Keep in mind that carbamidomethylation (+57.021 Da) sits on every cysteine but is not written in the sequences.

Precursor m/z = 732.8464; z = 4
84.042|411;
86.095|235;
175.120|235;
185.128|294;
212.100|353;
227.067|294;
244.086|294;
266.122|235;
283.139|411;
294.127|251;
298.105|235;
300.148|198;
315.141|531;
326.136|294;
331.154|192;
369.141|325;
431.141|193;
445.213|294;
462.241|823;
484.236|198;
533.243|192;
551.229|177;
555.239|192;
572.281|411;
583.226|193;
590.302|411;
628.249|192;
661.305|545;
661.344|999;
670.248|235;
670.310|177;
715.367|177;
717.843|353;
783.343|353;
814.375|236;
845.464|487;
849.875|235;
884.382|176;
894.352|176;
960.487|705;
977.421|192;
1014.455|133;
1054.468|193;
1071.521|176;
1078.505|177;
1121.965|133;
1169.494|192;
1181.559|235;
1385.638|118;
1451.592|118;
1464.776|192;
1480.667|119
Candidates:
1. LAQM[Oxidation]QQLSHQSDDEAAAQDLAAQTGER: low, 60%
Peak annotations: 86.095 imm L/I, 175.120 y1, 185.128 b2, 445.213 y4-17, 572.281 y5-18, 849.875 b15^2, 960.487 y9, 1071.521 y10-17, 1181.559 b10, 1480.667 b13-18

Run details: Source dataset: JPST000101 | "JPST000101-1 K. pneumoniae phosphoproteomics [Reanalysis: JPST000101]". The sample is from Klebsiella pneumoniae. Phosphoproteomics of bacteria using a phosphopeptide enrichment protocol designed to identify over 1000 phosphopeptides from a single bacterial sample, used to define serine/threonine phosphorylation motifs. Sample details: extract: phosphopeptide enrichment. Proteolysis: trypsin. What were the spectra measured on? TripleTOF 5600.